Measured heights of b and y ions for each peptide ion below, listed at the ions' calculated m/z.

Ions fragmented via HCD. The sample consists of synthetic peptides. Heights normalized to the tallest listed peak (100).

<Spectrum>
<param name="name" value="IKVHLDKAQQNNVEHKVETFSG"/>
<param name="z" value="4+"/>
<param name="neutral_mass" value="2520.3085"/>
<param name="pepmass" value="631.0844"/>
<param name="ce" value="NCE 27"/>
<moz>163.071 242.186 310.140 341.255 452.730 463.925 478.314 517.311 581.341 585.648 605.971 628.346 644.313 661.369 682.008 695.383 704.383 727.694 738.066 744.918 760.717 787.089 803.415 809.439 904.452 1033.495</moz>
<I>100 23 12 15 5 9 5 5 5 5 6 9 7 8 7 22 13 24 33 8 27 76 11 13 7 7</I>
<assignment>"y2" "b2" "y3" "b3" "y8++" "b12+++" "b4" "b9++" "b10++" "b15+++" "y16+++" "b16+++" "y17+++" "b17+++" "y18+++" "b12++" "b18+++" "y19+++" "b19+++" "b13++" "y20+++" "b20+++" "y21+++" "b14++" "y8" "y9"</assignment>
</Spectrum>

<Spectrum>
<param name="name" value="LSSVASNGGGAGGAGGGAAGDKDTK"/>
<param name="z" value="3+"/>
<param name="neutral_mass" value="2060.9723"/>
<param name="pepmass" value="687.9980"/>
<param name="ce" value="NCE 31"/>
<moz>147.113 201.123 248.160 288.155 363.187 387.224 460.228 488.738 491.282 581.278 616.797 645.308 663.331 673.818 702.329 734.368 759.351 802.867 805.405 838.385 862.427 887.919 919.448 931.435 974.951 976.469 1047.506 1104.528 1161.549</moz>
<I>18 41 57 15 8 8 6 9 17 23 7 28 17 29 100 20 34 68 9 75 13 19 14 40 21 40 8 18 28</I>
<assignment>"y1" "b2" "y2" "b3" "y3" "b4" "y10++" "y11++" "y4" "y14++" "y15++" "y16++" "y6" "y17++" "y18++" "y7" "y19++" "y20++" "y8" "y21++" "y9" "y22++" "y10" "y23++" "y24++" "y11" "y12" "y13" "y14"</assignment>
</Spectrum>

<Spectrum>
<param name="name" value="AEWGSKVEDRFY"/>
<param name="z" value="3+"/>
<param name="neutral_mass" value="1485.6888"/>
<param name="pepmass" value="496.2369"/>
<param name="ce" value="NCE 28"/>
<moz>182.081 201.087 329.150 414.698 478.745 485.251 522.261 550.772 600.278 643.812 708.333 729.320 828.389 956.484 1043.516 1100.537</moz>
<I>7 16 3 1 4 2 5 34 5 100 8 10 10 1 1 2</I>
<assignment>"y1" "b2" "y2" "y6++" "y7++" "y3" "y8++" "y9++" "y4" "y10++" "y11++" "y5" "y6" "y7" "y8" "y9"</assignment>
</Spectrum>

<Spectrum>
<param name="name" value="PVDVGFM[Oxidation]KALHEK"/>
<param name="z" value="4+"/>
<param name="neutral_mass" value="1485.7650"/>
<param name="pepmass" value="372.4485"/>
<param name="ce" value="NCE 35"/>
<moz>147.113 197.128 207.111 276.155 299.171 312.155 363.219 411.224 413.214 436.737 468.245 510.271 526.298 538.781 597.336 725.430 872.466</moz>
<I>89 32 8 49 12 100 13 20 61 19 25 13 24 17 65 30 8</I>
<assignment>"y1" "b2" "y3++" "y2" "y5++" "b3" "y6++" "b4" "y3" "y7++" "b5" "y8++" "y4" "y9++" "y5" "y6" "y7"</assignment>
</Spectrum>

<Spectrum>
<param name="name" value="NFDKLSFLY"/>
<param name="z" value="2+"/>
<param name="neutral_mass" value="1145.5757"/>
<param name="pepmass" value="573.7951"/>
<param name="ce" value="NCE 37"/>
<moz>182.081 262.119 295.165 377.146 505.241 618.325 705.357 852.425 885.472</moz>
<I>100 21 22 14 5 15 16 18 8</I>
<assignment>"y1" "b2" "y2" "b3" "b4" "b5" "b6" "b7" "y7"</assignment>
</Spectrum>

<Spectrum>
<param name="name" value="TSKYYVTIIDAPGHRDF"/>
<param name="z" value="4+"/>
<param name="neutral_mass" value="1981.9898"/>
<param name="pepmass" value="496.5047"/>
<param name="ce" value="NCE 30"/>
<moz>166.086 189.087 219.111 281.113 287.640 316.151 317.182 343.170 364.677 371.692 400.196 422.216 437.214 457.709 480.245 514.251 570.793 574.273 621.317 628.332 631.295 643.309 705.369 728.347 742.377 752.383 799.385 843.425 914.411 956.509 1027.496</moz>
<I>60 4 1 4 5 4 5 3 100 2 57 7 8 48 11 86 28 9 24 5 22 32 3 88 15 2 26 12 40 2 18</I>
<assignment>"y1" "b2" "y3++" "y2" "y4++" "y5++" "b3" "y9+++" "y6++" "b6++" "y7++" "b7++" "y3" "y8++" "b4" "y9++" "y10++" "y4" "y11++" "b11++" "y5" "b5" "b13++" "y6" "b6" "y13++" "y7" "b7" "y8" "b8" "y9"</assignment>
</Spectrum>

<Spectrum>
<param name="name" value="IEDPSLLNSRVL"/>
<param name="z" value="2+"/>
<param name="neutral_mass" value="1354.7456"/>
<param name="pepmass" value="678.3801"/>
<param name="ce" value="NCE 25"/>
<moz>132.102 231.170 243.134 358.161 387.271 451.277 455.214 474.303 499.803 542.246 557.317 563.299 588.346 612.833 621.838 655.330 701.430 768.414 814.515 882.457 901.547 969.489 998.599 1113.626 1125.590 1224.658 1242.669</moz>
<I>1 5 57 59 4 1 2 12 100 6 60 8 41 20 6 21 52 14 14 3 14 1 90 68 4 2 12</I>
<assignment>"y1" "y2" "b2" "b3" "y3" "y8++" "b4" "y4" "y9++" "b5" "y10++" "b10++" "y5" "b11++" "y11++" "b6" "y6" "b7" "y7" "b8" "y8" "b9" "y9" "y10" "b10" "b11" "y11"</assignment>
</Spectrum>

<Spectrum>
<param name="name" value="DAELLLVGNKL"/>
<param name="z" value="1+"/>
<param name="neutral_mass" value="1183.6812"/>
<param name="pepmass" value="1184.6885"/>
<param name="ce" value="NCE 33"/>
<moz>187.071 260.197 316.114 374.240 429.198 431.261 530.330 542.282 643.414 655.366 754.435 756.498 811.456 869.582 925.499 998.624 1069.662</moz>
<I>10 10 59 7 100 29 29 98 20 43 10 8 2 4 1 2 2</I>
<assignment>"b2" "y2" "b3" "y3" "b4" "y4" "y5" "b5" "y6" "b6" "b7" "y7" "b8" "y8" "b9" "y9" "y10"</assignment>
</Spectrum>

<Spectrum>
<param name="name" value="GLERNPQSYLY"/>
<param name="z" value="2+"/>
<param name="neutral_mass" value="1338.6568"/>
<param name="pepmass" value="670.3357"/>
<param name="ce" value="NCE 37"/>
<moz>171.113 182.081 285.653 295.165 300.155 334.180 398.209 441.725 456.257 523.257 570.299 667.352 795.411 882.443 1040.516 1045.506 1158.590 1169.559</moz>
<I>20 65 2 42 5 15 9 21 51 2 100 9 55 90 4 75 8 4</I>
<assignment>"b2" "y1" "b5++" "y2" "b3" "b6++" "b7++" "b8++" "b4" "b9++" "b5" "b6" "b7" "b8" "y8" "b9" "b10" "y9"</assignment>
</Spectrum>

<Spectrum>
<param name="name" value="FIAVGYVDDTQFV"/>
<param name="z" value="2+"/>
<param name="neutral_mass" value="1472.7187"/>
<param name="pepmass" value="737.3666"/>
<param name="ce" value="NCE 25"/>
<moz>118.086 261.160 265.155 332.197 431.265 651.350 724.315 750.419 823.383 865.445 980.472 1081.520 1209.579</moz>
<I>12 26 100 37 16 31 8 25 10 7 12 9 42</I>
<assignment>"y1" "b2" "y2" "b3" "b4" "b6" "y6" "b7" "y7" "b8" "b9" "b10" "b11"</assignment>
</Spectrum>

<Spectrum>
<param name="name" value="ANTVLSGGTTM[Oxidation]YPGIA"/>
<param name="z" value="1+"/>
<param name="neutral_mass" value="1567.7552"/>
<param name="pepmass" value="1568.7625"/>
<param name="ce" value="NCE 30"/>
<moz>287.135 357.213 386.203 499.287 520.277 586.320 643.341 902.458 1049.493 1212.557</moz>
<I>19 100 19 13 53 8 8 10 20 14</I>
<assignment>"b3" "y4" "b4" "b5" "y5" "b6" "b7" "b10" "b11" "b12"</assignment>
</Spectrum>

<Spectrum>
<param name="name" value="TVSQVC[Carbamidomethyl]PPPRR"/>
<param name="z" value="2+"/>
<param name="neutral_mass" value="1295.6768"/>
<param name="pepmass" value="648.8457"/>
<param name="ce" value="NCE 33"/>
<moz>175.119 201.123 288.155 311.693 391.708 416.214 515.282 525.326 548.788 622.378 675.313 772.366 782.409 881.477 1096.568 1122.572</moz>
<I>100 45 13 12 16 31 27 14 84 74 15 13 40 24 14 26</I>
<assignment>"y1" "b2" "b3" "y5++" "y6++" "b4" "b5" "y4" "y9++" "y5" "b6" "b7" "y6" "y7" "y9" "b10"</assignment>
</Spectrum>